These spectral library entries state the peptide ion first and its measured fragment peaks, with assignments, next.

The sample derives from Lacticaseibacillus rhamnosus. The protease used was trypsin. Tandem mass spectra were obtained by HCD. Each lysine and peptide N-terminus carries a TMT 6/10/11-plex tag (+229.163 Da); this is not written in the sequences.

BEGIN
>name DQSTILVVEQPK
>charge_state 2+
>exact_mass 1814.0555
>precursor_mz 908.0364
#peak_mz|Height|Annotation
122.828|12|
150.205|5|
150.332|5|
151.643|11|
161.318|4|
190.311|6|
190.364|9|
191.917|11|
191.928|10|
200.235|5|
228.881|12|
228.896|17|
230.170|35|tag ion
243.490|5|
250.672|17|
331.415|6|
345.198|29|b1
376.278|7|y1
405.718|5|
445.260|7|a2
470.972|5|
473.258|10|b2
473.329|100|y2
477.236|7|
480.356|5|
487.349|8|
491.271|6|
491.323|21|
560.288|11|b3
584.366|11|y3-17
601.390|17|y3
633.342|6|a4
661.334|29|b4
730.426|23|y4
737.992|5|
746.425|9|a5
761.451|17|
761.665|5|
767.708|28|
774.420|32|b5
829.502|29|y5
852.785|7|
876.493|6|
887.504|43|b6
899.030|9|p-18^2
899.530|15|p-17^2
900.025|18|p-17^2 isotope
928.568|15|y6
986.571|38|b7
1041.654|18|y7
1085.640|23|b8
1154.744|8|y8
1214.684|21|b9
1325.598|8|
1325.772|8|y10-17
1342.745|14|b10
1343.757|17|b10 isotope
1353.722|10|
1427.905|5|
1645.954|5|
1657.937|20|
1658.936|26|
1671.590|5|
END
Estimated confidence: 99%

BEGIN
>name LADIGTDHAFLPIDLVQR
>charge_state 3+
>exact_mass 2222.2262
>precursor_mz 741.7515
#peak_mz|Height|Annotation
110.071|84|imm H
175.119|13|y1
181.109|3|internal HA-28
183.149|3|
191.931|3|
209.103|7|internal HA
217.134|3|
225.098|6|
228.884|5|
228.899|3|
230.171|5|tag ion
236.067|3|
250.651|3|
250.665|3|
286.151|5|y2-17
326.171|8|internal PID
343.255|4|b1
376.276|3|
421.251|3|
439.255|5|internal LPID
469.254|3|internal HAFL
477.323|3|
487.257|5|
491.299|5|
491.392|3|
503.781|4|
512.785|38|
515.330|28|y4
517.775|9|b8-18^2
526.783|88|b8^2
529.319|32|b3
548.304|14|
553.297|7|b9-18^2
562.301|74|b9^2
621.837|11|
622.341|11|
626.830|5|b10-18^2
630.356|5|y5
635.834|41|b10^2
642.403|8|b4
661.390|4|
691.399|4|
692.378|7|b11^2
699.426|6|b5
700.420|3|
743.441|4|y6
761.376|3|
767.622|7|
773.478|8|
800.473|6|b6
804.482|3|
817.499|3|
823.470|4|y7-17
840.494|100|y7
855.462|3|
875.520|6|
897.489|4|b7-18
915.383|3|
915.499|77|b7
946.554|8|
953.580|23|y8
1100.647|37|y9
1171.685|14|y10
1325.473|3|
END
Estimated confidence: 99%

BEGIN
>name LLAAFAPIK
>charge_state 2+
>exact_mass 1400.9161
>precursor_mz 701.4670
#peak_mz|Height|Annotation
121.811|5|
122.796|6|
122.802|6|
122.807|11|
122.815|11|
151.613|8|
151.624|5|
175.156|5|
176.160|6|
190.288|5|
190.343|7|
191.881|9|
191.891|12|
191.897|9|
191.907|5|
214.860|5|
228.884|14|
228.898|9|
230.170|53|tag ion
248.616|7|
250.613|7|
250.628|16|
250.652|6|
276.359|5|
315.259|31|a1
331.329|8|
343.255|53|b1
376.276|45|y1
428.343|9|a2
456.340|36|b2
477.115|6|
487.212|7|
487.286|13|
487.347|5|
491.210|10|
491.256|10|
527.376|43|b3
580.858|10|
586.413|100|y3
598.415|43|b4
626.445|6|
657.451|38|y4
692.458|7|p-18^2
717.487|8|a5
745.484|35|b5
761.414|11|
761.521|6|
767.386|6|
767.475|8|
767.550|29|
804.521|28|y5
816.519|51|b6
853.562|5|
875.560|29|y6
946.593|20|y7
1059.679|20|y8
1108.658|5|
1143.214|8|
1243.799|16|
1244.799|50|
1325.254|10|
1353.610|10|
1411.231|8|
1427.795|9|
END
Estimated confidence: 99%

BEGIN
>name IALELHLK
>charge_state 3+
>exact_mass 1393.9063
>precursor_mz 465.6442
#peak_mz|Height|Annotation
110.071|100|imm H
111.814|9|
122.807|11|
122.810|12|
122.825|19|
122.830|15|
122.837|14|
132.355|11|
133.708|10|
150.414|10|
150.491|12|
150.684|10|
151.617|13|
151.638|17|
151.644|13|
190.380|11|
191.890|15|
191.909|24|
191.919|21|
191.932|9|
191.942|14|
228.894|33|
230.171|22|tag ion
250.628|19|
250.657|21|
250.671|17|
251.151|13|
302.485|9|
313.714|35|y3^2
340.356|10|
342.555|9|
343.254|13|b1
376.277|39|y1
414.292|13|b2
477.186|16|
487.349|32|
487.393|21|
489.358|87|y2
491.230|13|
491.262|16|
491.304|27|
491.343|14|
491.399|10|
527.376|34|b3
591.266|9|
626.419|21|y3
628.424|11|a4
652.713|12|
656.418|70|b4
731.551|11|
761.476|22|
761.551|17|
767.522|20|
767.582|24|
767.669|41|
767.745|12|
769.503|34|b5
1049.102|12|
1136.402|11|
1325.543|22|
1353.799|16|
END
Estimated confidence: 99%